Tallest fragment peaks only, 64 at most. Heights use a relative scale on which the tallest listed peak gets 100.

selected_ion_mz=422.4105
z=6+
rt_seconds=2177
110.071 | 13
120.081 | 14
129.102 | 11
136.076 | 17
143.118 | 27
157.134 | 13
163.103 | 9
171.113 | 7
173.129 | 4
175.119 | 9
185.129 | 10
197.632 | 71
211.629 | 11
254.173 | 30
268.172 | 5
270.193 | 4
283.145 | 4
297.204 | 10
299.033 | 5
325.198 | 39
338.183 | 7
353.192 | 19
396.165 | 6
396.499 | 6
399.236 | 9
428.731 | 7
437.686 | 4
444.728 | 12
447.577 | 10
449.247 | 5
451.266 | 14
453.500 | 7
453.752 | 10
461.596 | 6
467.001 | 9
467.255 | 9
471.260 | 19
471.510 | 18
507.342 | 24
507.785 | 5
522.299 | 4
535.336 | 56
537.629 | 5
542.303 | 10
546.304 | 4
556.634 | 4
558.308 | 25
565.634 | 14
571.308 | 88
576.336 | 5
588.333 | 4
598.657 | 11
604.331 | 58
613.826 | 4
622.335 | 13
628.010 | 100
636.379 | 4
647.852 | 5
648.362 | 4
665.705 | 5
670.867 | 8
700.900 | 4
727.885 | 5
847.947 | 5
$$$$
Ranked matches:
1) PRAPIIAVTRNPQTARQAHLYR	high, 99%
PTMs: none; Chemical formula: C111H185N39O29; Monoisotopic mass: 2528.4200 Da; Backbone bonds with an ion: 15 of 21; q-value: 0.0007; From protein: Pyruvate kinase PKM (PKM, P14618); Residues: 446-467; Species: Homo sapiens
Marked peaks:
ion	m/z
Imm-H	110.071
Imm-Y	136.076
AV-CO internal	143.118
IA-CO internal	157.134
b3(2+)	163.103
AV internal	171.113
y1	175.119
IA internal	185.129
b4(2+)	211.629
b5(2+)	268.172
a3	297.204
b3	325.198
y2	338.183
y11(3+)	447.577
y3	451.266
a5	507.342
y8(2+)	507.785
b5	535.336
y13(3+)	537.629
y9(2+)	558.308
y14(3+)	571.308
y15(3+)	604.331
y10-NH3(2+)	613.826
y10(2+)	622.335
y16(3+)	628.010
y17(3+)	665.705
y11(2+)	670.867
y12(2+)	727.885
y14-NH3(2+)	847.947

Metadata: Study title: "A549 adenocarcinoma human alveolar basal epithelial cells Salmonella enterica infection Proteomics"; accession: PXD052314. Species in the dataset: Escherichia coli and Homo sapiens. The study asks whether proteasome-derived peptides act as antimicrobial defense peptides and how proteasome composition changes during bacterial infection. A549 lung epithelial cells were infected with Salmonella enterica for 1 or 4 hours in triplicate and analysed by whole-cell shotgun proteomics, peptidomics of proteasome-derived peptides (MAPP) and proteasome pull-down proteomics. Conditions of this sample: strain: A549; material: cells. Measurement was carried out with no protease digestion. Fragmentation: HCD; instrument: Orbitrap Exploris 480.